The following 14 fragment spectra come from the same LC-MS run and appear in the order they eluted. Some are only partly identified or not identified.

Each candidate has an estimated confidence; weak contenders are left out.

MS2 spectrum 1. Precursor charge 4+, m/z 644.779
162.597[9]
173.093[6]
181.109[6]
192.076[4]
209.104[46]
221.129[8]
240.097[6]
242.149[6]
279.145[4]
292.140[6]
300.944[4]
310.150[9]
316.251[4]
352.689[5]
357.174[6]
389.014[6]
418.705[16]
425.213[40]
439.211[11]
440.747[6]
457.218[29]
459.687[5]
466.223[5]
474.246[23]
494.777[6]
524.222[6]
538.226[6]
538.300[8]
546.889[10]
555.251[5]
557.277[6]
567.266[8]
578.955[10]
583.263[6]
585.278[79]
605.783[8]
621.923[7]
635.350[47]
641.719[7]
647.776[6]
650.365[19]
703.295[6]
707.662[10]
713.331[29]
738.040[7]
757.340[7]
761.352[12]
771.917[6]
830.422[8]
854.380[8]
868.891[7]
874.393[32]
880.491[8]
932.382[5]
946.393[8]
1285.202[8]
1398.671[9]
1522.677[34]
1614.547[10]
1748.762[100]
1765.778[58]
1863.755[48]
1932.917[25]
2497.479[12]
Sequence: AHTFQQPESSHHQN(+0.98)GS(+79.97)SPIYSR 85%
Modifications: deamidation on N14 and phosphorylation on S16 | Elemental formula: C106H155N34O40P | Intensity explained: 48%
What each peak is: 181.109: a2, 209.104: b2, 292.140: b3-18, 310.150: b3, 352.689: y6-18(2+), 357.174: b6(2+), 425.213: y3, 439.211: b4-18, 457.218: b4, 538.226: internal-PESSH, 538.300: y4, 557.277: a5, 567.266: b5-18, 585.278: b5, 621.923: y16(3+), 635.350: y5, 713.331: b6, 932.382: y16(2+), 946.393: y8, 1765.778: y16-98, 1863.755: y16

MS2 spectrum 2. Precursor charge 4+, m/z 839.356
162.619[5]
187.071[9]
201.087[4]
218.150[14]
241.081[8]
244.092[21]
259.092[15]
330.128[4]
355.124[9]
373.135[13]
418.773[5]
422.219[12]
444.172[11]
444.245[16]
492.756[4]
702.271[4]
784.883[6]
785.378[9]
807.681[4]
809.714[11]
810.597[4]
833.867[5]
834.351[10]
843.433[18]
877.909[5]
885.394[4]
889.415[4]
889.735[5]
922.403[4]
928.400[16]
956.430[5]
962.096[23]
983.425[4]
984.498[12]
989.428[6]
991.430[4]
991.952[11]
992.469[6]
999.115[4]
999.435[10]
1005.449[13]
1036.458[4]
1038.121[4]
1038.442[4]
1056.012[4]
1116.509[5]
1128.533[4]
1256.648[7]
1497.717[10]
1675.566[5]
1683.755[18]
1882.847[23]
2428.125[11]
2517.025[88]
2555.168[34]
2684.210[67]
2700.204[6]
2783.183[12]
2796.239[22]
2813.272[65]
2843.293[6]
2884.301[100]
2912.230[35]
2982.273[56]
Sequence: no peptide assigned

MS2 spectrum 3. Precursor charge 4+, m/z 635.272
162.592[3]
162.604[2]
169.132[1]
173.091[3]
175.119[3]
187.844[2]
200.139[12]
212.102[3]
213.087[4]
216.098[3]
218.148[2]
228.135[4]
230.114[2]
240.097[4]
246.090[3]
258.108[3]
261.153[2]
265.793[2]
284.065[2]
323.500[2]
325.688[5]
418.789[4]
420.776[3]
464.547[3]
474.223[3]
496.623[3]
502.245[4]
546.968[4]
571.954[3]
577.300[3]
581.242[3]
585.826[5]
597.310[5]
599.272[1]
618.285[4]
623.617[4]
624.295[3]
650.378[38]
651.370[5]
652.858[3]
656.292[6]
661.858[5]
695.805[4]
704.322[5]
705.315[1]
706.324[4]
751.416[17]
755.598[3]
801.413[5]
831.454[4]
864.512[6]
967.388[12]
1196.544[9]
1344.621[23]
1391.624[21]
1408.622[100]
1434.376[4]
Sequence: MNYTAEQEYPDLSQHNN(+0.98)HM(+15.99)AK 50% or MNYTAEQEYPDLSQHN(+0.98)NHM(+15.99)AK 30% or MNYTAEQEYPDLSQ(+0.98)HNNHM(+15.99)AK 5%
The peaks do not settle the modification site.
What each peak is (best match): 173.091: internal-TA, 200.139: y2-18, 213.087: internal-PD, 216.098: internal-SQ, 218.148: y2, 230.114: internal-EQ-28, 240.097: internal-EQ-18, 246.090: b2, 258.108: internal-EQ, 502.245: y4, 581.242: b5, 624.295: y11-64(2+), 656.292: y11(2+), 695.805: y12-18(2+), 967.388: b8, 1196.544: y10, 1344.621: y12-64, 1391.624: y12-17, 1408.622: y12

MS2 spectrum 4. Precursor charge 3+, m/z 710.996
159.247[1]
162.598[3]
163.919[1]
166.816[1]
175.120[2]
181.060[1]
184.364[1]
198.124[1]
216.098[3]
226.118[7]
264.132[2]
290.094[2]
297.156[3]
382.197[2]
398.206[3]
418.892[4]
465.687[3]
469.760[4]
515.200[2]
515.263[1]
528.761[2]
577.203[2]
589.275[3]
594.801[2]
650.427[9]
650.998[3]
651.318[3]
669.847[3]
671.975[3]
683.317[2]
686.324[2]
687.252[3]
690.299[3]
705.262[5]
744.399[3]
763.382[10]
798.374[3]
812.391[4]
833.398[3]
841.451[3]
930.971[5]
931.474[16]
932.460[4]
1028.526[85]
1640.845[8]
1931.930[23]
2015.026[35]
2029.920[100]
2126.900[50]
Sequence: QSS(+79.97)PPQPQATPPAPTETTSK via the M+1 peak 85%
Modifications: phosphorylation on S3 | Elemental formula: C87H141N24O36P | Intensity explained: 30% | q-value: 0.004
What each peak is: 216.098: b2, 297.156: internal-PQA, 382.197: y7(2+), 398.206: internal-PQAT, 577.203: b5, 687.252: b6-18, 705.262: b6, 763.382: y7, 931.474: y9, 1028.526: y10

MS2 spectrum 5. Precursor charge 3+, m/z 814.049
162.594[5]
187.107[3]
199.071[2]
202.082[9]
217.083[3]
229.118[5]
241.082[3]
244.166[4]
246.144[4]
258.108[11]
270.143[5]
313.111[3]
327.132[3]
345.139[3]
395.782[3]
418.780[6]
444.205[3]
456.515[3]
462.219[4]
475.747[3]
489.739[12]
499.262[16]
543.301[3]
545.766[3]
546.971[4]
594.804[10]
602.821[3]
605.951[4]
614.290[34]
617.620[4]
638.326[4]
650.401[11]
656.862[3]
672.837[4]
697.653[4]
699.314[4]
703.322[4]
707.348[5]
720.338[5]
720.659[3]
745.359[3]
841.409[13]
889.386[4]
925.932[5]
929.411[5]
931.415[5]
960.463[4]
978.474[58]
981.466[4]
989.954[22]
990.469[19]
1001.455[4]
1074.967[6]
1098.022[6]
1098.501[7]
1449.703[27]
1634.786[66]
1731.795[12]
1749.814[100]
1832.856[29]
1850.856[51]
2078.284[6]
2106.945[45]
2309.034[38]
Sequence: RLNDN(+0.98)GGLHPISSSGQDTQESNL 98%
Modifications: deamidation on N5 | Elemental formula: C98H158N32O41 | Intensity explained: 73% | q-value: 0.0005
What each peak is: 199.071: internal-DT-18, 202.082: internal-SN, 217.083: internal-DT, 229.118: y2-17, 246.144: y2, 258.108: internal-QE, 345.139: internal-QDT, 444.205: y4-18, 462.219: y4, 489.739: b9(2+), 499.262: b4, 594.804: b11(2+), 614.290: b5, 638.326: b12(2+), 672.837: b13-18(2+), 745.359: b15-17(2+), 841.409: b8, 925.932: b18(2+), 960.463: b9-18, 978.474: b9, 989.954: b19(2+), 1449.703: b14, 1634.786: b16, 1731.795: b17-18, 1749.814: b17, 1832.856: b18-18, 1850.856: b18, 2309.034: b22

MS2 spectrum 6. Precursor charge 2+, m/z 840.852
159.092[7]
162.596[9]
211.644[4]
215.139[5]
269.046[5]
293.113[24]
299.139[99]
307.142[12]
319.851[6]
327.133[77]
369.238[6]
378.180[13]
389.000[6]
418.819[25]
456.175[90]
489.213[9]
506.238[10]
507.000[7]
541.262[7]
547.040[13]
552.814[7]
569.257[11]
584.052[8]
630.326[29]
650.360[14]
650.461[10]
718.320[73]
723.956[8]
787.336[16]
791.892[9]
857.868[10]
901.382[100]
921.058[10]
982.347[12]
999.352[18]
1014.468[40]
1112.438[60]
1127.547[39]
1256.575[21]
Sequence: YYEILNS(+79.97)PDQAC(+57.02)K 99%
Modifications: phosphorylation on S7 and carbamidomethylation on C12 | Elemental formula: C70H106N17O27PS | Intensity explained: 77% | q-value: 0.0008
What each peak is: 293.113: internal-YE, 299.139: a2, 307.142: y2, 327.133: b2, 378.180: y3, 456.175: b3, 489.213: y4-17, 506.238: y4, 541.262: a4, 569.257: b4, 718.320: y6, 787.336: y7-98, 901.382: y8-98, 999.352: y8, 1014.468: y9-98, 1112.438: y9, 1127.547: y10-98, 1256.575: y11-98

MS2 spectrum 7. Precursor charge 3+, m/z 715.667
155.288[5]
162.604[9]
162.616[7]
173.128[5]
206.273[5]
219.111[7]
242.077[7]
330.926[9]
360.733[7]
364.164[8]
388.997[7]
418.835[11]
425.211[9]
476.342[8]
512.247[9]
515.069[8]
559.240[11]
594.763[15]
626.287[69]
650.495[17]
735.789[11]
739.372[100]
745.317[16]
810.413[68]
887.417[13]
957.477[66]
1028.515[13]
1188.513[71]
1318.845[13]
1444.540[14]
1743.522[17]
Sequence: N(+0.98)SGISREEQDAFAINSYSR 70% or NSGISREEQ(+0.98)DAFAINSYSR 15%
The peaks do not settle the modification site.
What each peak is (best match): 219.111: internal-AF, 242.077: b3-18, 425.211: y3, 512.247: y4, 559.240: b10(2+), 594.763: b11(2+), 626.287: y5, 739.372: y6, 810.413: y7, 957.477: y8, 1028.515: y9, 1188.513: b11

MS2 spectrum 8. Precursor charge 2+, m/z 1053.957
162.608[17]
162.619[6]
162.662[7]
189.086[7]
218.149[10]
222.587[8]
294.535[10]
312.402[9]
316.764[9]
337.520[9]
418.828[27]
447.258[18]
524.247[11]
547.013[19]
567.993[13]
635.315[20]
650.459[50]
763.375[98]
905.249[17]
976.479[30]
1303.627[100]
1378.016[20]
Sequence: TSLN(+0.98)GY(+79.97)SPTENVGAGMTQAK 80% or TSLNGYS(+79.97)PTENVGAGMTQAK via the M+1 peak 10%
What each peak is (best match): 189.086: b2, 218.149: y2, 447.258: y4, 635.315: y6, 763.375: y8, 976.479: y10, 1303.627: y13

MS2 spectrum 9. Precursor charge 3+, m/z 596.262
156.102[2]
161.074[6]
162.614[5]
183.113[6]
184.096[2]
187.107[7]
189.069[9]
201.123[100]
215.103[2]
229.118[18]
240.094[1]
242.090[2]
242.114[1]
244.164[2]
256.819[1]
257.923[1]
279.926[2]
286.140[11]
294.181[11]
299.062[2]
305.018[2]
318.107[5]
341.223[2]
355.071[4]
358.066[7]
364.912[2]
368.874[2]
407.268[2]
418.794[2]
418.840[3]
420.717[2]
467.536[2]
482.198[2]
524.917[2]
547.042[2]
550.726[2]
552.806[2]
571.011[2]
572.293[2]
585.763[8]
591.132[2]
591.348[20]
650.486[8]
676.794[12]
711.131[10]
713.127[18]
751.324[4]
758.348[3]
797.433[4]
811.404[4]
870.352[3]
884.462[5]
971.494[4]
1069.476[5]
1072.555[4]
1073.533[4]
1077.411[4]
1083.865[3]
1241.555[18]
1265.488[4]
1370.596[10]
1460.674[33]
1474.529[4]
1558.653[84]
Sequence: DLGMEATSSHS(+79.97)PSLFK 98%
Modifications: phosphorylation on S11 | Elemental formula: C73H116N19O29PS | Intensity explained: 71% | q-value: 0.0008
What each peak is: 161.074: internal-GM-28, 189.069: internal-GM, 201.123: a2, 229.118: b2, 286.140: b3, 294.181: y2, 407.268: y3, 572.293: y11-98(2+), 585.763: y10(2+), 591.348: y5, 676.794: y12-18(2+), 751.324: y13(2+), 758.348: y6, 797.433: y7-98, 884.462: y8-98, 971.494: y9-98, 1069.476: y9, 1241.555: y11, 1370.596: y12, 1460.674: y14-98, 1558.653: y14

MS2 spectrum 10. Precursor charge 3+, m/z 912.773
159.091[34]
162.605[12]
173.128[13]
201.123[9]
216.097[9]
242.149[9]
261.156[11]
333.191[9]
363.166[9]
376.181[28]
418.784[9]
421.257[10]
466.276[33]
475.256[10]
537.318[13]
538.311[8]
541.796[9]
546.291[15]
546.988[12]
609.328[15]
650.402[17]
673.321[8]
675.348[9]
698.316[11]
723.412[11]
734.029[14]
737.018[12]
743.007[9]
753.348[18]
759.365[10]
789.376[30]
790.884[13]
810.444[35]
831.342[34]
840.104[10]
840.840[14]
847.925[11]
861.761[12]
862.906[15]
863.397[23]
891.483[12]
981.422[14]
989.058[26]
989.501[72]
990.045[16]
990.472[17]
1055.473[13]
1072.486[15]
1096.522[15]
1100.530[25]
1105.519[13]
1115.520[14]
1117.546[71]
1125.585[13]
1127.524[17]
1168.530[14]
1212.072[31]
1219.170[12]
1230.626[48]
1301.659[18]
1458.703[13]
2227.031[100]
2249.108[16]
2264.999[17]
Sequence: ANKDSEDALQFSQAIQSINEAVDNK via the M+1 peak 90%
Modifications: none | Elemental formula: C114H183N33O45 | Intensity explained: 34% | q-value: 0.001
What each peak is: 261.156: y2, 363.166: internal-QFS, 376.181: y3, 475.256: y4, 546.291: y5, 753.348: b14(2+), 789.376: y7, 831.342: b8, 989.501: y9, 1055.473: b10-17, 1072.486: b10, 1100.530: y10-17, 1117.546: y10, 1230.626: y11, 1301.659: y12

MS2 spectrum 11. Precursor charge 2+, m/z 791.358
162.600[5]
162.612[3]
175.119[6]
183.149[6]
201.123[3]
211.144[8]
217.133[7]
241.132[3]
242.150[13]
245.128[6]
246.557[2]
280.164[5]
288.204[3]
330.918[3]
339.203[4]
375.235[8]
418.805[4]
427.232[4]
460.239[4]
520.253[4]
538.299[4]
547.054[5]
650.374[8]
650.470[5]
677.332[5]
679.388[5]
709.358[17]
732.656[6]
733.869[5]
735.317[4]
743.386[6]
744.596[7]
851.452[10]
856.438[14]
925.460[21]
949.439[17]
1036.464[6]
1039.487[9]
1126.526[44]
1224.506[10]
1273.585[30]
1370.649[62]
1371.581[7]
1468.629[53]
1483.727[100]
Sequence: LPFSNS(+79.97)FGNYSIR 99%
Modifications: phosphorylation on S6 | Elemental formula: C69H101N18O23P | Intensity explained: 58%
What each peak is: 175.119: y1, 183.149: a2, 201.123: internal-SI, 211.144: b2, 217.133: internal-PF-28, 245.128: internal-PF, 288.204: y2, 375.235: y3, 427.232: b4-18, 520.253: y9-98(2+), 538.299: y4, 709.358: y6, 856.438: y7, 925.460: y8-98, 1039.487: y9-98, 1126.526: y10-98, 1224.506: y10, 1273.585: y11-98, 1370.649: y12-98, 1371.581: y11, 1468.629: y12

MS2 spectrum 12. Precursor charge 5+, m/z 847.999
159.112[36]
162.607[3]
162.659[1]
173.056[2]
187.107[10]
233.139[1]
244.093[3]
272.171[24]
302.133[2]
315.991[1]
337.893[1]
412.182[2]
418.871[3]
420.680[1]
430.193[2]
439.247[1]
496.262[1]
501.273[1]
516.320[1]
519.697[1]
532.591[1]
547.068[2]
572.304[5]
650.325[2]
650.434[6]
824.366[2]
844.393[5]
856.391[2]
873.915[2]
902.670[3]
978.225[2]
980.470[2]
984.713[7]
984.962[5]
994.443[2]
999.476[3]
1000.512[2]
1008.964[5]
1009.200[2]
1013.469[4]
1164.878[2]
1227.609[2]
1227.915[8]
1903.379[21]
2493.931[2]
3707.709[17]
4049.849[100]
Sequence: SVDGAVTN(+0.98)GVHQLSSSEVEELLHKADEVTMSES(+79.97)SKTTPR 20% or SVDGAVTNGVHQLSSSEVEELLHKADEVTMSESSKTT(+79.97)PR via the M+1 peak 20% or SVDGAVTNGVHQLSSSEVEELLHKADEVTMSESS(+79.97)KTTPR via the M+1 peak 5% or SVDGAVTNGVHQLSSSEVEELLHKADEVTMSES(+79.97)SKTTPR via the M+1 peak 5%
What each peak is (best match): 159.112: a2, 173.056: internal-DG, 187.107: b2, 244.093: internal-DGA, 272.171: y2, 302.133: b3, 412.182: b5-18, 430.193: b5, 844.393: prec-18(5+), 856.391: y7, 3707.709: y33, 4049.849: y37

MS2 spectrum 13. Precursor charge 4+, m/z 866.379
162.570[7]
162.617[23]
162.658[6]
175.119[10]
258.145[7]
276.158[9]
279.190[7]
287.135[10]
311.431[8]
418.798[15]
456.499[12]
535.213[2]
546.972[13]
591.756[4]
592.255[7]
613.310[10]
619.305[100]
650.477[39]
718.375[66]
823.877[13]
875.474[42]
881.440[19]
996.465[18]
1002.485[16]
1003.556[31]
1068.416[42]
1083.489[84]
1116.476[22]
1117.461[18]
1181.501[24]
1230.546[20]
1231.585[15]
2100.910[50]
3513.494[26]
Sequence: S(+79.97)LVGHTDC(+57.02)KPPPYLPEDNMFSDYVSEVER via the M+1 peak 55% or SLVGHTDC(+57.02)KPPPY(+79.97)LPEDNMFSDYVSEVER via the M+1 peak 15% or S(+79.97)LVGHTDC(+57.02)KPPPYLPEDN(+0.98)MFSDYVSEVER 10% or SLVGHT(+79.97)DC(+57.02)KPPPYLPEDNMFSDYVSEVER via the M+1 peak 10%
What each peak is (best match): 175.119: y1, 287.135: y2-17, 619.305: y5, 718.375: y6, 881.440: y7, 996.465: y8, 1083.489: y9, 1116.476: b19(2+), 1181.501: b20-17(2+), 1230.546: y10, 2100.910: b18

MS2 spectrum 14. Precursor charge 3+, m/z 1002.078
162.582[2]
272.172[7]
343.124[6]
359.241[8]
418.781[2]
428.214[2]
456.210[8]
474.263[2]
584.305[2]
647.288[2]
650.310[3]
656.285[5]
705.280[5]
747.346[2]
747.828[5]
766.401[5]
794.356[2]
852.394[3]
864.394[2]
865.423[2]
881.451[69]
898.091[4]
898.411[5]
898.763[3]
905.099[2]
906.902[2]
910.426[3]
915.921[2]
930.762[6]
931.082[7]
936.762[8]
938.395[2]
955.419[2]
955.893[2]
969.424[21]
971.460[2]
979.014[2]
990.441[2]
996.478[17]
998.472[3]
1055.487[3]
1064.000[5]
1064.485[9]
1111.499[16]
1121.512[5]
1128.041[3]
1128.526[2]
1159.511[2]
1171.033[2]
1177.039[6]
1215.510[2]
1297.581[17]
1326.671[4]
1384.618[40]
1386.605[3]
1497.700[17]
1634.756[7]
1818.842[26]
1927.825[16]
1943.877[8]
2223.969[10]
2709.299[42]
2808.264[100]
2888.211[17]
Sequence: S(+79.97)ASDIKS(+79.97)LGS(+79.97)PSHLSWDDPFYDIAR 70% or SAS(+79.97)DIKS(+79.97)LGS(+79.97)PSHLSWDDPFYDIAR 20% or S(+79.97)ASDIKS(+79.97)LGSPS(+79.97)HLSWDDPFYDIAR 5%
The peaks do not settle the modification site.
What each peak is (best match): 343.124: b4-98, 359.241: y3, 456.210: b5-98, 474.263: y4, 584.305: b6-98, 705.280: b13-98(2+), 852.394: y14-18(2+), 864.394: b8-98, 881.451: y7, 955.893: b17-98(2+), 969.424: prec-98(3+), 996.478: y8, 1111.499: y9, 1177.039: y20-98(2+), 1297.581: y10, 1384.618: y11, 1497.700: y12, 1634.756: y13, 1818.842: y15

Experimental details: Sampled organism(s): Carassius carassius. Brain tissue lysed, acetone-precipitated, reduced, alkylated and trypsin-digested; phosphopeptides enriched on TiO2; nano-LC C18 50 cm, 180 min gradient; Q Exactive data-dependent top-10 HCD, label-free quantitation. Experimental condition: material: brain; extract: phosphopeptides (TiO2 enrichment). Proteolysis: trypsin. The instrument in this experiment was Q Exactive.